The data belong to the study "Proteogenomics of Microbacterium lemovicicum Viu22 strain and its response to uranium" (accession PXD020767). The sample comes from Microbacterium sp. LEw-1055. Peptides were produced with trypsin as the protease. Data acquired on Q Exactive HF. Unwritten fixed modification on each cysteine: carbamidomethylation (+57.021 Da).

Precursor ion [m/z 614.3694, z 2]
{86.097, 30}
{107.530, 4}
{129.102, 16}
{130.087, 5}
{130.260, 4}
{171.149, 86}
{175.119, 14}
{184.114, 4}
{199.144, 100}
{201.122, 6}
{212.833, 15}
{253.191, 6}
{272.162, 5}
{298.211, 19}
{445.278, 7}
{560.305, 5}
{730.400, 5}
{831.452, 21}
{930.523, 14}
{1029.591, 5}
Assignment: VVVVTAVDNLAK
Certainty: 99%
Chemical formula: C55H98N14O17
Theoretical neutral mass: 1226.7234 Da
Error: +0.7 ppm
Intensity explained: 87%
Bond coverage: 6 of 11
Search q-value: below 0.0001
Order not shown by the fragments: A6-V7, N9-K12
Peak identities: Imm-L/I = 86.097, y1-H2O = 129.102, y1-NH3 = 130.087, a2 = 171.149, b2 = 199.144, y2-NH3 = 201.122, VTA internal = 272.162, b3 = 298.211, y4 = 445.278, y5 = 560.305, y7 = 730.400, y8 = 831.452, y9 = 930.523, y10 = 1029.591